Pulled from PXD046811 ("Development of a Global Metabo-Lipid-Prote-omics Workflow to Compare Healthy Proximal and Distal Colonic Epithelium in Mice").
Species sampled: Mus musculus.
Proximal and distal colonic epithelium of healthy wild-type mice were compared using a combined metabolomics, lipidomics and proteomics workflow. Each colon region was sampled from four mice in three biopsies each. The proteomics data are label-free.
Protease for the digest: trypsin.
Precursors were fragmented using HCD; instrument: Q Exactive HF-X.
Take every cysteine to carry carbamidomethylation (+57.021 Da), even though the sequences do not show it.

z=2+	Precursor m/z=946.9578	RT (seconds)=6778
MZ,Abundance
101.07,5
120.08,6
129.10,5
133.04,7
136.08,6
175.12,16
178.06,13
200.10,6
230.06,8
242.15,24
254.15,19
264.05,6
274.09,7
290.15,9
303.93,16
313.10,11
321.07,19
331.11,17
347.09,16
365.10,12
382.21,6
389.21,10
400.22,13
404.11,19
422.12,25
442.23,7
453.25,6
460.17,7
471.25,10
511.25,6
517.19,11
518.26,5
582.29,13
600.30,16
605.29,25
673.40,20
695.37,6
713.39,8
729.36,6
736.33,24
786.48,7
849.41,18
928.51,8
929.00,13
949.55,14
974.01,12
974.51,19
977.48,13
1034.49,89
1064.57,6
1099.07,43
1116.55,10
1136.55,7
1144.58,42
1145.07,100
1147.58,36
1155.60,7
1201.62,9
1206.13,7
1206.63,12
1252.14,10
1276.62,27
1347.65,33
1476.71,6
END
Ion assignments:
ion	m/z
y1 +R	175.12
y9	1064.57
b2 +AQ	200.10
b5 +ERP	582.29
immonium Q	101.07
immonium C(cam)	133.04
Possible peptides:
1) AQERPSCAVEPEHVQR [low, 60%]
2) KSEPEPVYIDEGKMDR [very low, 5%]
3) other [very low, 35%]
Different peptides fit this precursor.